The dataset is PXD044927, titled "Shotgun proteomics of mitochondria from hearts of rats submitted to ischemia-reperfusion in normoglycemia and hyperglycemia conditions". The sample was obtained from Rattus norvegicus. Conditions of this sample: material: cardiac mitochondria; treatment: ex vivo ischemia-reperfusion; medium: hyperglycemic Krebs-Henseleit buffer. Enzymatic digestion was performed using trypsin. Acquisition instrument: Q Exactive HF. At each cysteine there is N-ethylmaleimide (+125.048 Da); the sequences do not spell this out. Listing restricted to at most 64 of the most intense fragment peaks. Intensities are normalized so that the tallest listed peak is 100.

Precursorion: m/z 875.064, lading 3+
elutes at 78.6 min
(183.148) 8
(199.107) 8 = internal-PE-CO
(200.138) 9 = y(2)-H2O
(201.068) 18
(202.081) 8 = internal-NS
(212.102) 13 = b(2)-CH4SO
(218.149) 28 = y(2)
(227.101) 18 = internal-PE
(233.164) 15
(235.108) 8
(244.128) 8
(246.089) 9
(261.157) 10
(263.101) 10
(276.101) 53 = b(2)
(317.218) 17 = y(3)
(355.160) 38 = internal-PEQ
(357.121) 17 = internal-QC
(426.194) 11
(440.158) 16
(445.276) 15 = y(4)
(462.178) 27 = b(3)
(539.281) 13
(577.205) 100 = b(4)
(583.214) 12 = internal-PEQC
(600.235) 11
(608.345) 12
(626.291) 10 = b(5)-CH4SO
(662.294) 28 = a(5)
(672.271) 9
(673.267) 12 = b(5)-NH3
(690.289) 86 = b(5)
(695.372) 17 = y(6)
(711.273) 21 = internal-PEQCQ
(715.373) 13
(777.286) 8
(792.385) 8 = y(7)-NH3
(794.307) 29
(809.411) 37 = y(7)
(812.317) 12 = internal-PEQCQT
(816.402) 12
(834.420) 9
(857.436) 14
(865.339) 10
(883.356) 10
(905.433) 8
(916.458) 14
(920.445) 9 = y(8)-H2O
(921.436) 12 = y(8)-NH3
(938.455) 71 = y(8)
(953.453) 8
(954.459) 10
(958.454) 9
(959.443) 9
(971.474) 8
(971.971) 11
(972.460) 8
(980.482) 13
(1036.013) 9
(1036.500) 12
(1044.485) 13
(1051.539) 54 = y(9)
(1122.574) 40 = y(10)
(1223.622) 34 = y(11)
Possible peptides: {"M[Oxidation]QWDIPEQCQTAIENSYQVAK": 0.99}
Modified residues: oxidation on M1
Elemental formula: C113H171N29O39S2
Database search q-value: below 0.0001
Protein match: Carnitine O-palmitoyltransferase 1, muscle isoform (Cpt1b, Q63704)
Species: Rattus norvegicus
Precursor neutral mass: 2622.170 Da